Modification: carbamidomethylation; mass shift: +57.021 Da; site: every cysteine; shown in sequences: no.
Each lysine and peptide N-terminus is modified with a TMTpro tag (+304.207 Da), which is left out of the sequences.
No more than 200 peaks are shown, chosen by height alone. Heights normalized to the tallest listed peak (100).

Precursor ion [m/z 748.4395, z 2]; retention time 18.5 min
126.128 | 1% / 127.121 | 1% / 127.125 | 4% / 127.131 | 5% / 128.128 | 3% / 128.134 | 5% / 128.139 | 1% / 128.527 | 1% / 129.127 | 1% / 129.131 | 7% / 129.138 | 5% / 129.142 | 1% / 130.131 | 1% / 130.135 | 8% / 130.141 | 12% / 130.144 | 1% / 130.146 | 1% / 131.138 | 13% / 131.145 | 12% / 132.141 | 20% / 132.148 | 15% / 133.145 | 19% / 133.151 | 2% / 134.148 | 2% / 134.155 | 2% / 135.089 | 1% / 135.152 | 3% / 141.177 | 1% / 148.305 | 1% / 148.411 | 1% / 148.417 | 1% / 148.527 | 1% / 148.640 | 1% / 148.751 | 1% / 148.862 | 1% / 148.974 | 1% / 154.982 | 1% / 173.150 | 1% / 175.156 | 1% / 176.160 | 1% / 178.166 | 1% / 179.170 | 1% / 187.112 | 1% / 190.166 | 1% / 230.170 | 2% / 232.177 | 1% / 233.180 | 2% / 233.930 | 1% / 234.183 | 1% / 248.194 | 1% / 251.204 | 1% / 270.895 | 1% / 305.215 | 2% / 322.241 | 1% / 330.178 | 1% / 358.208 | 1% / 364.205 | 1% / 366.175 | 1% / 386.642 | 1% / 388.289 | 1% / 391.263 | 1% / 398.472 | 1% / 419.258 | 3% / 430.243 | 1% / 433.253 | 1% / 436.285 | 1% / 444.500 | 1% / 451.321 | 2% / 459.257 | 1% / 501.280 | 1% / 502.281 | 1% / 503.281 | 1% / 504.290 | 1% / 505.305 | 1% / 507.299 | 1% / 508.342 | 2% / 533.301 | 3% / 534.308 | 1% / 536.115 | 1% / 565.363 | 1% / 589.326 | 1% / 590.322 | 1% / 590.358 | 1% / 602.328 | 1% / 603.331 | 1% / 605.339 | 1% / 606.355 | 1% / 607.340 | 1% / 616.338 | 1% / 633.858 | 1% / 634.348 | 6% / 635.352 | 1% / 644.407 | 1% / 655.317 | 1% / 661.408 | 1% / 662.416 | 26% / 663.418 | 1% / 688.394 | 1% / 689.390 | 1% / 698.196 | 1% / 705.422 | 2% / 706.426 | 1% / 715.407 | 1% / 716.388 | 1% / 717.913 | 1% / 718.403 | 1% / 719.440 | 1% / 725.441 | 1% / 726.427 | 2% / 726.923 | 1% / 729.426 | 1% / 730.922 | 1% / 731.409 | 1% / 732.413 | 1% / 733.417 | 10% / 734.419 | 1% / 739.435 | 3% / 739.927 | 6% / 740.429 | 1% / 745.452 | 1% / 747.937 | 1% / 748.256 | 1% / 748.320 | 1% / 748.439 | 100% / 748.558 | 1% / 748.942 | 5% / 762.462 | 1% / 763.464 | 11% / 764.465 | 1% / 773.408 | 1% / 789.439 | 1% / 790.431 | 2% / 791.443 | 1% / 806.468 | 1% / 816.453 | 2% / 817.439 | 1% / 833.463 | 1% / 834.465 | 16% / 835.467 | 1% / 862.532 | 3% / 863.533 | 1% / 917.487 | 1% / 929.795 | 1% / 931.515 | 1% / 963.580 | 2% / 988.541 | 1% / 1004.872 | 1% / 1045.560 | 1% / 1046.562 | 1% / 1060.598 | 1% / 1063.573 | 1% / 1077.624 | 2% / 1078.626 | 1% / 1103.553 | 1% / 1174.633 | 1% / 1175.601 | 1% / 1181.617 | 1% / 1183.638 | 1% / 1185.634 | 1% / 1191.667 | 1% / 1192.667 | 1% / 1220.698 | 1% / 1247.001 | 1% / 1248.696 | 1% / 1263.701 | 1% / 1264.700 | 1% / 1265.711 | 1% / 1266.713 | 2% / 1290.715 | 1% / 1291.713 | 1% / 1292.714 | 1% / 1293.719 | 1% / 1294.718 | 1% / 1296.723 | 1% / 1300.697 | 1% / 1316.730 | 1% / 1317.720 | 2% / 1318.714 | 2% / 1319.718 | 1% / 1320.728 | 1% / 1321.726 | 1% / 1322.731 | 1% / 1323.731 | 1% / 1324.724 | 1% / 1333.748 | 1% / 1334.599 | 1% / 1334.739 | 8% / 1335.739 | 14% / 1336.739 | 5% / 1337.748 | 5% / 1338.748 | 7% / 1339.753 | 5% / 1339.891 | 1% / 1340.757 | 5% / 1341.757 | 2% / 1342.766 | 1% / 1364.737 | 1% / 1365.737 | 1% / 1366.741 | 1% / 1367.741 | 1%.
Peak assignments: 451.321 y1 | 508.342 y2 | 565.363 y3 | 662.416 y4 | 763.464 y5 | 862.532 y6 | 963.580 y7 | 1077.624 y8 | 419.258 b1 | 533.301 b2 | 634.348 b3 | 733.417 b4 | 834.465 b5 | 931.515 b6 | 988.541 b7 | 1045.560 b8 | 644.407 y4-H2O | 745.452 y5-H2O | 1060.598 y8-NH3 | 616.338 b3-H2O | 715.407 b4-H2O | 716.388 b4-NH3 | 816.453 b5-H2O | 817.439 b5-NH3 | 391.263 a1 | 505.305 a2 | 606.355 a3 | 705.422 a4 | 806.468 a5 | 739.435 p-H2O++ | 739.927 p-NH3++ | 748.439 p++ | 305.215 cleaved tag | 126.128 tag reporter | 127.121 tag reporter | 127.125 tag reporter | 127.131 tag reporter | 128.128 tag reporter | 128.134 tag reporter | 128.139 tag reporter | 129.127 tag reporter | 129.131 tag reporter | 129.138 tag reporter | 129.142 tag reporter | 130.131 tag reporter | 130.135 tag reporter | 130.141 tag reporter | 130.144 tag reporter | 130.146 tag reporter | 131.138 tag reporter | 131.145 tag reporter | 132.141 tag reporter | 132.148 tag reporter | 133.145 tag reporter | 133.151 tag reporter | 134.148 tag reporter | 134.155 tag reporter | 135.152 tag reporter | 534.308 b2 isotope | 635.352 b3 isotope | 663.418 y4 isotope | 706.426 a4 isotope | 734.419 b4 isotope | 740.429 p-NH3++ isotope | 748.942 p++ isotope | 764.465 y5 isotope | 835.467 b5 isotope | 863.533 y6 isotope | 1046.562 b8 isotope | 1078.626 y8 isotope
Putative peptide: NNTVTPGGK (confidence 99%)
Formula: C52[13C]14H112N14[15N]4O20; Monoisotopic mass: 1494.8651 Da; Explained intensity: 79%; Bond coverage: 8 of 8; Protein match: Large ribosomal subunit protein eL33 (Rpl35a, O55142); Residues: 55-63; Protein's organism: Mus musculus; Neutral mass: 1494.864 Da; Residues the ladder does not order: none

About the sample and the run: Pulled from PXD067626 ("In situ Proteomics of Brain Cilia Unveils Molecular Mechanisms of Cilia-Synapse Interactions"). The specimen is from Mus musculus. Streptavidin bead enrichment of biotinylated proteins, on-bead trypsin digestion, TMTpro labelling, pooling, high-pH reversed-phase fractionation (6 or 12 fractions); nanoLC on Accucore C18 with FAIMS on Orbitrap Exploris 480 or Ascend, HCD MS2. Conditions of this sample: extract: streptavidin-enriched biotinylated proteins; fraction: fraction 7. Proteins were digested with trypsin. MS/MS fragmentation: HCD.